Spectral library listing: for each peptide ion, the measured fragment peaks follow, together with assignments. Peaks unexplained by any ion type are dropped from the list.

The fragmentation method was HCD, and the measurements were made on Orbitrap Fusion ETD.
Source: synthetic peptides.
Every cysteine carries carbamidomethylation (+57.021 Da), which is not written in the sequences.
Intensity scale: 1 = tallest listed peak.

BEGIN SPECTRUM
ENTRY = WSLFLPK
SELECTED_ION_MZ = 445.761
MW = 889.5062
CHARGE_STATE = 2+
101.107 (0.011) "immonium K"
120.081 (0.323) "immonium F"
129.102 (0.244) "y(1)-H2O"
130.086 (0.036) "y(1)-NH3"
147.113 (0.178) "y(1)"
159.092 (0.504) "immonium W"
173.128 (0.030) "int(SL-CO)"
183.149 (0.024) "int(LP-CO)"
201.123 (0.088) "int(SL)"
211.143 (0.022) "int(LP)"
226.155 (0.141) "y(2)-H2O"
233.165 (0.029) "int(LF-CO)"
244.165 (1.000) "y(2)"
246.123 (0.217) "a(2)"
261.160 (0.101) "int(LF)"
274.118 (0.147) "b(2)"
348.191 (0.158) "int(SLF)"
357.249 (0.130) "y(3)"
387.204 (0.021) "b(3)"
437.246 (0.206) "parent-NH3 2+"
504.321 (0.140) "y(4)"
617.404 (0.227) "y(5)"
704.433 (0.278) "y(6)"
END SPECTRUM
ID confidence: 99%

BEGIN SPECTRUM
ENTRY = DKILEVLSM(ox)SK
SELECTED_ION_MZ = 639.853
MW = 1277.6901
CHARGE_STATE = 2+
129.102 (0.538) "y(1)-H2O"
130.086 (0.053) "y(1)-NH3"
147.113 (0.147) "y(1)"
199.180 (0.104) "int(IL-CO)"
201.123 (0.059) "int(LS)"
226.119 (0.533) "b(2)-H2O"
227.102 (0.060) "b(2)-NH3"
227.176 (0.087) "int(IL)"
234.143 (0.085) "y(2)"
244.129 (0.734) "b(2)"
329.219 (0.135) "a(3)"
339.203 (0.302) "b(3)-H2O"
340.185 (0.093) "b(3)-NH3"
357.213 (0.609) "b(3)"
381.178 (0.094) "y(3)"
404.213 (0.077) "y(4)-CH4SO"
455.289 (0.048) "int(ILEV)"
468.209 (0.275) "y(4)"
470.298 (0.195) "b(4)"
517.293 (0.063) "y(5)-CH4SO"
581.296 (0.308) "y(5)"
582.339 (0.153) "y(10) 2+"
599.340 (0.146) "b(5)"
607.855 (0.210) "parent-CH4SO 2+"
616.363 (0.124) "y(6)-CH4SO"
630.842 (0.185) "parent-H2O 2+"
680.367 (0.342) "y(6)"
698.413 (0.088) "b(6)"
745.411 (0.192) "y(7)-CH4SO"
791.401 (0.061) "y(7)-H2O"
809.409 (0.582) "y(7)"
811.487 (0.060) "b(7)"
858.494 (0.340) "y(8)-CH4SO"
922.493 (1.000) "y(8)"
971.578 (0.237) "y(9)-CH4SO"
1035.573 (0.475) "y(9)"
END SPECTRUM
ID confidence: 99%